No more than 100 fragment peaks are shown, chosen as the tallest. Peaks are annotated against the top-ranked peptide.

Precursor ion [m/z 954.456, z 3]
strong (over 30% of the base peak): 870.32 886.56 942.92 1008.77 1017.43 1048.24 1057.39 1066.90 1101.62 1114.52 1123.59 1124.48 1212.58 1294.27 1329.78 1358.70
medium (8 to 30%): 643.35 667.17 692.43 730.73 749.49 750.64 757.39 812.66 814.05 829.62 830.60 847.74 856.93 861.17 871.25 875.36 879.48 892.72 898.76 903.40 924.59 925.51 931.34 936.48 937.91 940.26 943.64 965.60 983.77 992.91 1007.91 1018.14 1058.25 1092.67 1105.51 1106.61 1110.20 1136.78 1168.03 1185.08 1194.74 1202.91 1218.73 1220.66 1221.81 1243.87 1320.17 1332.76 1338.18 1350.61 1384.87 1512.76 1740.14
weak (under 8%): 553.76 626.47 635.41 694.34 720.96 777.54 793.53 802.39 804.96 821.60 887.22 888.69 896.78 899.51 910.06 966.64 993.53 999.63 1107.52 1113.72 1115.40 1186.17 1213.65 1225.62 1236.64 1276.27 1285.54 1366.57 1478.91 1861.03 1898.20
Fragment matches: 635.41 y_5, 749.49 y_6, 965.60 y_8, 1123.59 y_10, 1236.64 y_11, 1350.61 y_12, 1478.91 y_13, 821.60 y_14 2+, 903.40 y_15 2+, 1017.43 y_17 2+, 1110.20 y_19 2+, 1202.91 y_21 2+, 1338.18 y_24 2+, 643.35 b_7, 829.62 b_9, 942.92 b_10, 1220.66 b_12, 692.43 b_13 2+, 870.32 b_16 2+, 898.76 b_17 2+, 992.91 b_19 2+, 1057.39 b_20 2+, 1218.73 y_11-H2O, 1332.76 y_12-H2O, 626.47 b_7-NH3, 924.59 b_10-H2O, 861.17 b_16-H2O 2+, 940.26 b_18-H2O 2+, 983.77 b_19-H2O 2+, 1048.24 b_20-H2O 2+, 812.66 b_9-NH3 or y_14-H2O 2+, 1066.90 y_18 2+ or y_9, 925.51 b_10-H2O 13C, 966.64 y_8 13C, 1124.48 y_10 13C, 1221.81 b_12 13C
Interpretation: SVN[Deamidated]GVNASVLDYYQNIGTSENPVYEK
Reliability: 75%
Runners-up: SVNGVN[Deamidated]ASVLDYYQNIGTSENPVYEK (confidence 15%)
Measured neutral mass: 2860.346 Da

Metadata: Organisms in this study: Bathymodiolus thermophilus and Bathymodiolus azoricus. Experimental condition: material: gill tissue. Protein digestion was performed with trypsin. The fragment scans are low resolution (about ±0.5 m/z).